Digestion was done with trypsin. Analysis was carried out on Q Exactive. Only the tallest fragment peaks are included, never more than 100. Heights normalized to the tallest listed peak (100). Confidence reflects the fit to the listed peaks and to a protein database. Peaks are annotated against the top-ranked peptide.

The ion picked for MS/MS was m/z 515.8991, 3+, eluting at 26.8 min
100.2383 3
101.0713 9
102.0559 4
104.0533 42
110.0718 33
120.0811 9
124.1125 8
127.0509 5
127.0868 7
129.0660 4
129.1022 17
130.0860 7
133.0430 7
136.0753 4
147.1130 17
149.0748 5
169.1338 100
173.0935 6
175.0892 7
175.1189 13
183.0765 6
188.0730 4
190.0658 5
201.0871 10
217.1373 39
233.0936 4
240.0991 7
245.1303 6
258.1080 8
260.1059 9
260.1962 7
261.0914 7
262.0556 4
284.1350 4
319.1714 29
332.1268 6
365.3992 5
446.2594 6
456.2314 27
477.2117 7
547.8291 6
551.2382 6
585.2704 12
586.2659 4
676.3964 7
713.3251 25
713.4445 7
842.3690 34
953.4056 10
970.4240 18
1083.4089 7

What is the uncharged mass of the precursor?
1544.675 Da. Working: subtract the proton mass 1.00728 from the m/z, then multiply by 3.

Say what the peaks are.
ion	m/z
y1 +R	175.12
y3 +GS	319.17
y4 +H	456.23
y5 +E	585.27
y6 +Q	713.33
y7 +E	842.37
y8 +Q	970.42
y9^2 +M	551.24
b2 +LM	245.13
y5-H2O^2	284.14
y8-NH3	953.41
y8-NH3^2	477.21
a2	217.14
internal EA-H2O	183.08
internal EA	201.09
internal QE	258.11
internal MQ	260.11
internal MEA	332.13
Imm-Q	101.07
Imm-E	102.06
Imm-M	104.05
Imm-H	110.07

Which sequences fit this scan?
LMEAMQEQEHGSR
Reliability: 99%

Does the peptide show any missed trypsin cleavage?
None present.

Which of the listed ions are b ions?
b2.